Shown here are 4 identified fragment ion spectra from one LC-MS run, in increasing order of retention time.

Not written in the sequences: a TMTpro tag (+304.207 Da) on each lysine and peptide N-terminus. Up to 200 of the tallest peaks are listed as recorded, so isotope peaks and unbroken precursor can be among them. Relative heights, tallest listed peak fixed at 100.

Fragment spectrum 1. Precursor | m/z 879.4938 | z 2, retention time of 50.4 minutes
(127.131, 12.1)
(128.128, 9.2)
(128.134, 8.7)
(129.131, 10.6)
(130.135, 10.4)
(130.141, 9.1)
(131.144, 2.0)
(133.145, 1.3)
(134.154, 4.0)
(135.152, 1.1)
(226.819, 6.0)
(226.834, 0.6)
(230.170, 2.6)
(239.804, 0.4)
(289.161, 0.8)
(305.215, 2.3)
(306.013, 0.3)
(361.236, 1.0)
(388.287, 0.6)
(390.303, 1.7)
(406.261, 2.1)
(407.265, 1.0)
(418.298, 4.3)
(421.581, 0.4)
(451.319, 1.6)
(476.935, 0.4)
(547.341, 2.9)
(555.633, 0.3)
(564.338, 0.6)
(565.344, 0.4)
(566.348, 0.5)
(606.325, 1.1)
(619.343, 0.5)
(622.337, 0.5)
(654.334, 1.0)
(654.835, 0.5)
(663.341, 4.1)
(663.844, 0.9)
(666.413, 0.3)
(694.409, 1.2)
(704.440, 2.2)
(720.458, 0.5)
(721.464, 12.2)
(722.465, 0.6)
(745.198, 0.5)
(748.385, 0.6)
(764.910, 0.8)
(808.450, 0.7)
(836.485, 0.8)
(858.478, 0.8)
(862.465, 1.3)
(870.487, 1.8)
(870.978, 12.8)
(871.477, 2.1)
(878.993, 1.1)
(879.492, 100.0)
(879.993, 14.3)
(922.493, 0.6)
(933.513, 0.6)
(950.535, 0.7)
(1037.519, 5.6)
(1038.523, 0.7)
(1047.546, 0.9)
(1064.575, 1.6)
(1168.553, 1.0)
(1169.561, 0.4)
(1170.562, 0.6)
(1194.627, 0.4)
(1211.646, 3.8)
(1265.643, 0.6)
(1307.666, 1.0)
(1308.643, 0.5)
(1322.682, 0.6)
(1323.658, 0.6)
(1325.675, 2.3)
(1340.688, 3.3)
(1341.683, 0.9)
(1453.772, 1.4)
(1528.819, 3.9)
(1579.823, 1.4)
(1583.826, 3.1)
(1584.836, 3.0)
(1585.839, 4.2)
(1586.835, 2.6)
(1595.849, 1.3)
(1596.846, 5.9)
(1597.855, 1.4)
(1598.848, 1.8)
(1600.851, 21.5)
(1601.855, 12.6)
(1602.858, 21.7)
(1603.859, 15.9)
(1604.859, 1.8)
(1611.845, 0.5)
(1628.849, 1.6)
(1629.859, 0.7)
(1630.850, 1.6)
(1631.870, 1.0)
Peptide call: LEFNNDNRK (confident, 99%)
Chemical formula: C64[13C]14H126N18[15N]4O23; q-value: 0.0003; Measured neutral mass: 1756.973 Da
Peak annotations:
451.319: y1
721.464: y3
836.485: y4
950.535: y5
1064.575: y6
1211.646: y7
606.325: y7++
1340.688: y8
418.298: b1
547.341: b2
694.409: b3
808.450: b4
922.493: b5
1037.519: b6
1307.666: b8
654.334: b8++
704.440: y3-NH3
933.513: y5-NH3
1047.546: y6-NH3
1194.627: y7-NH3
1322.682: y8-H2O
1323.658: y8-NH3
390.303: a1
666.413: a3
870.487: parent-H2O++
870.978: parent-NH3++
879.492: parent++
305.215: whole tag
127.131: tag reporter
128.128: tag reporter
128.134: tag reporter
129.131: tag reporter
130.135: tag reporter
130.141: tag reporter
131.144: tag reporter
133.145: tag reporter
134.154: tag reporter
135.152: tag reporter
654.835: b8++ iso1
722.465: y3 iso1
871.477: parent-NH3++ iso1
879.993: parent++ iso1
1038.523: b6 iso1
1341.683: y8 iso1

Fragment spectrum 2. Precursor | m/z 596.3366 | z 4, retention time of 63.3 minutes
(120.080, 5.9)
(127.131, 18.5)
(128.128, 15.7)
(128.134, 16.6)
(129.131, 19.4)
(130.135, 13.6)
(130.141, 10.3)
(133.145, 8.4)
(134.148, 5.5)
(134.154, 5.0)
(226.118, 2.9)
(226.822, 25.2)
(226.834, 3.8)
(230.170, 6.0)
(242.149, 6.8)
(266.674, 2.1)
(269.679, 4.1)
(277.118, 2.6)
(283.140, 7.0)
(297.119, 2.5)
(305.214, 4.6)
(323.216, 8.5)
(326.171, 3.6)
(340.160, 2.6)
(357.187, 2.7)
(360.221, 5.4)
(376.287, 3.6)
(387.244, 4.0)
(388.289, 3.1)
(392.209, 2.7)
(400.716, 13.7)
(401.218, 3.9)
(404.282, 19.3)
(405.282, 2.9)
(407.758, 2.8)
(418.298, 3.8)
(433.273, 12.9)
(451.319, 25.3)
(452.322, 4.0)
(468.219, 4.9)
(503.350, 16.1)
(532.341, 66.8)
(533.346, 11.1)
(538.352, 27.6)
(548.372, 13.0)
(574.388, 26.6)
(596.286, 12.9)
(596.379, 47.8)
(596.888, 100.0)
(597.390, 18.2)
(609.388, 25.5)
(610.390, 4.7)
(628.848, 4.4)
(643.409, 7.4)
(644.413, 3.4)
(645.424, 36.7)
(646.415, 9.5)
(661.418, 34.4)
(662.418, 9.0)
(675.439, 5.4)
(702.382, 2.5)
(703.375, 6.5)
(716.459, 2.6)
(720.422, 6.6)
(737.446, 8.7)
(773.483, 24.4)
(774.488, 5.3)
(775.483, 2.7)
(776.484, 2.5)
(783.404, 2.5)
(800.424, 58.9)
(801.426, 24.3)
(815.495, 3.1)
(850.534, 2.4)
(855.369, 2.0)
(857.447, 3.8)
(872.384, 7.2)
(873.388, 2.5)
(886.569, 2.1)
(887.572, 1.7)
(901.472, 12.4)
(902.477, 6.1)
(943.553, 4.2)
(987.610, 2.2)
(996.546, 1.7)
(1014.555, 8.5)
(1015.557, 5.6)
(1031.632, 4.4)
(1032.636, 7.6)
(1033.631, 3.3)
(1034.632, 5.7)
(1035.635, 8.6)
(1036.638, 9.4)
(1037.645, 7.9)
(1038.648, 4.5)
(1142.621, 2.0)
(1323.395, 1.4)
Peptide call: VVASPGQGQQFEIQASK (confident, 99%)
Chemical formula: C93[13C]14H174N24[15N]4O32; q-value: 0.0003; Measured neutral mass: 2381.317 Da
Peak annotations:
451.319: y1
538.352: y2
269.679: y2++
609.388: y3
737.446: y4
850.534: y5
404.282: b1
503.350: b2
574.388: b3
661.418: b4
815.495: b6
943.553: b7
720.422: y4-NH3
360.221: y4-H2O++
643.409: b4-H2O
376.287: a1
283.140: internal-PGQ
340.160: internal-PGQG
468.219: internal-PGQGQ
120.080: imm(F)
305.214: whole tag
127.131: tag reporter
128.128: tag reporter
128.134: tag reporter
129.131: tag reporter
130.135: tag reporter
130.141: tag reporter
133.145: tag reporter
134.148: tag reporter
134.154: tag reporter
405.282: b1 iso1
452.322: y1 iso1
610.390: y3 iso1
644.413: b4-H2O iso1
662.418: b4 iso1
Probable second peptide in the scan: GAVIQLTPQTEAVR [z=3] - b2 433.273, b3 532.341, b4 645.424, y6 703.375, b5 773.483, y7 800.424, b6 886.569, y8 901.472, b7 987.610, y9 1014.555, y10 1142.621

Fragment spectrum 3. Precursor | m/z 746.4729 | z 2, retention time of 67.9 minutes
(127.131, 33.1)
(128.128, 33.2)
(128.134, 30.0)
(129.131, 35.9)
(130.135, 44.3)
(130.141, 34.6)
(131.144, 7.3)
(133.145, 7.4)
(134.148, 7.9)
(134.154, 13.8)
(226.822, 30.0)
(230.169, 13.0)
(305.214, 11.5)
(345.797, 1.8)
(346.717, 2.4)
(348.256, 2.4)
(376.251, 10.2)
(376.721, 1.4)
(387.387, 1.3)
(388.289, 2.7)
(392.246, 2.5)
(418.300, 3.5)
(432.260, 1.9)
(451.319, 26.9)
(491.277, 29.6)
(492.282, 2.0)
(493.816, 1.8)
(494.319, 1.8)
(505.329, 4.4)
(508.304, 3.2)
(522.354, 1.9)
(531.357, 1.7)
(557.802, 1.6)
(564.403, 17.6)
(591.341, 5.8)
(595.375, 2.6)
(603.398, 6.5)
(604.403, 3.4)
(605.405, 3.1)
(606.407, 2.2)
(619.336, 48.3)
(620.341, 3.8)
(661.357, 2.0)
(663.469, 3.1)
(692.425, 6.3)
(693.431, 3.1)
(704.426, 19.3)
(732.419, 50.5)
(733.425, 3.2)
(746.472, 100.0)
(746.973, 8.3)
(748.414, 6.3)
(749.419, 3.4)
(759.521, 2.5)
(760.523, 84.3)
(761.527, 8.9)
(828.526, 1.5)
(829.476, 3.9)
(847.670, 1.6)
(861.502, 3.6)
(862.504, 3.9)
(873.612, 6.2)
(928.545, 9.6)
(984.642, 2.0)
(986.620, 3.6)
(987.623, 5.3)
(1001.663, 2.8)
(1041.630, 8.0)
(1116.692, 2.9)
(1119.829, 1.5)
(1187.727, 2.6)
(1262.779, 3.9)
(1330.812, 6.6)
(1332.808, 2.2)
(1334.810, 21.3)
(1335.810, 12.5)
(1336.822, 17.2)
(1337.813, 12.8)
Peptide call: ADQIPVLK (confident, 99%)
Chemical formula: C56[13C]14H120N12[15N]4O18; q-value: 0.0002; Measured neutral mass: 1490.931 Da
Peak annotations:
451.319: y1
564.403: y2
663.469: y3
760.523: y4
873.612: y5
1001.663: y6
1116.692: y7
376.251: b1
491.277: b2
619.336: b3
732.419: b4
829.476: b5
928.545: b6
1041.630: b7
984.642: y6-NH3
348.256: a1
591.341: a3
704.426: a4
746.472: parent++
305.214: whole tag
127.131: tag reporter
128.128: tag reporter
128.134: tag reporter
129.131: tag reporter
130.135: tag reporter
130.141: tag reporter
131.144: tag reporter
133.145: tag reporter
134.148: tag reporter
134.154: tag reporter
492.282: b2 iso1
620.341: b3 iso1
733.425: b4 iso1
746.973: parent++ iso1
761.527: y4 iso1

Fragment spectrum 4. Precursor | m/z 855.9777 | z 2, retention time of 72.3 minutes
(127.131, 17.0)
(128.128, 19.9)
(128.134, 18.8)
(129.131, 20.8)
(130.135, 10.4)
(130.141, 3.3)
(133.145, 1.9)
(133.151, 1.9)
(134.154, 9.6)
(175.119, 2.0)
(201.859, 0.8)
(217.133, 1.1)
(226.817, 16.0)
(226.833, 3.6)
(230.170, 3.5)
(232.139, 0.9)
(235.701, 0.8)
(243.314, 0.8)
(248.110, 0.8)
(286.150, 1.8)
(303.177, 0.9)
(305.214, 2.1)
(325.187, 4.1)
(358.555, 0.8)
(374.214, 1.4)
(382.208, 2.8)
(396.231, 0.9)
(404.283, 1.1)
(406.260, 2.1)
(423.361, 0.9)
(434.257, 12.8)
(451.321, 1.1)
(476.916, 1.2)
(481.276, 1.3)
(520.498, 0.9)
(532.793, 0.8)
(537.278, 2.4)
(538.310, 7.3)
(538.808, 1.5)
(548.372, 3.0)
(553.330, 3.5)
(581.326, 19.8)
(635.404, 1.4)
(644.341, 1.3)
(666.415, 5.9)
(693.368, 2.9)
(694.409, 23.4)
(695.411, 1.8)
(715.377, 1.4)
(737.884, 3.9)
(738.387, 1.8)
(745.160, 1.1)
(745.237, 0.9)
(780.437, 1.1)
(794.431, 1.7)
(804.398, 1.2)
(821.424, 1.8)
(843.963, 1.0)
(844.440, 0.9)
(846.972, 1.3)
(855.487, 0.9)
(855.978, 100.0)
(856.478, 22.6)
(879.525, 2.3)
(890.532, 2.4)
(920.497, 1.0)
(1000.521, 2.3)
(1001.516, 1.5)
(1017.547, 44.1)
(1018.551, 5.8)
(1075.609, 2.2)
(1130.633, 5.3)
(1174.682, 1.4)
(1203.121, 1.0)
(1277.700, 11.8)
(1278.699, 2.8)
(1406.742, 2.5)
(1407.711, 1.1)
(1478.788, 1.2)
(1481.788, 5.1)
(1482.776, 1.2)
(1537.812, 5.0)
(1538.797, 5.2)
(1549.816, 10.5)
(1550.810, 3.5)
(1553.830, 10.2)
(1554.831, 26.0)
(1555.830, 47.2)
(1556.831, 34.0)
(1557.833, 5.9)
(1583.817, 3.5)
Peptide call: EFIPVQGVYAAGR (confident, 99%)
Chemical formula: C73[13C]7H124N18[15N]2O21; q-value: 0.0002; Measured neutral mass: 1709.941 Da
Peak annotations:
175.119: y1
232.139: y2
303.177: y3
374.214: y4
537.278: y5
693.368: y7
821.424: y8
920.497: y9
1017.547: y10
1130.633: y11
1277.700: y12
434.257: b1
581.326: b2
694.409: b3
890.532: b5
1075.609: b7
1174.682: b8
286.150: y3-NH3
804.398: y8-NH3
1000.521: y10-NH3
406.260: a1
553.330: a2
666.415: a3
846.972: parent-H2O++
855.978: parent++
325.187: internal-PVQ
382.208: internal-PVQG
481.276: internal-PVQGV
644.341: internal-PVQGVY
305.214: whole tag
127.131: tag reporter
128.128: tag reporter
128.134: tag reporter
129.131: tag reporter
130.135: tag reporter
130.141: tag reporter
133.145: tag reporter
133.151: tag reporter
134.154: tag reporter
695.411: b3 iso1
856.478: parent++ iso1
1001.516: y10-NH3 iso1
1018.551: y10 iso1
1278.699: y12 iso1

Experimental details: Enzymatic digestion was performed using trypsin. Acquired on Orbitrap Fusion Lumos.